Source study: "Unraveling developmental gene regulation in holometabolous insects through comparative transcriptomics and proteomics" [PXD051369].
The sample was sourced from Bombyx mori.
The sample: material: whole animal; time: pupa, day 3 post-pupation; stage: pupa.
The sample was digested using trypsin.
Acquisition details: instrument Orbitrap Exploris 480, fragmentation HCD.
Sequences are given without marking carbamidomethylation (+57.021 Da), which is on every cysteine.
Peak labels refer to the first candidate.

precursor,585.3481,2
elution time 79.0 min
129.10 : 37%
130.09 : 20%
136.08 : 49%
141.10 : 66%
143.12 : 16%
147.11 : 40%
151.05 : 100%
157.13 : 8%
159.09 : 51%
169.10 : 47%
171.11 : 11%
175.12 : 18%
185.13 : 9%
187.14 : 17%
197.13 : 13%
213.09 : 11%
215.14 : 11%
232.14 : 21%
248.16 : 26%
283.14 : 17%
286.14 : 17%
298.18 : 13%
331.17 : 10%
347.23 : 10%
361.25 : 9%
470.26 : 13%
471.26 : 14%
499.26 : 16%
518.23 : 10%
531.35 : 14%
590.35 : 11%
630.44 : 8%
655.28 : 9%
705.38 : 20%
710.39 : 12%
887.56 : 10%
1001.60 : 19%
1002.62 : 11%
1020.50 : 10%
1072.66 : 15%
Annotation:
m/z 129.10: y1-H2O
m/z 130.09: y1-NH3
m/z 141.10: a2
m/z 147.11: y1
m/z 169.10: b2
m/z 248.16: y2
m/z 283.14: b3
m/z 347.23: y3
m/z 531.35: y5
m/z 710.39: b8
m/z 887.56: y9
m/z 1001.60: y10
Hits:
1) PANGSLVALVTK (confidence 99%)
Modified residues: none
Chemical formula: C52H92N14O16
Calculated mass: 1168.6816 Da
Precursor error: +0.1 ppm
Intensity explained: 38%
Protein: Dihydropteridine reductase (101742526, A0A8R2M6A5)
Taxon: Bombyx mori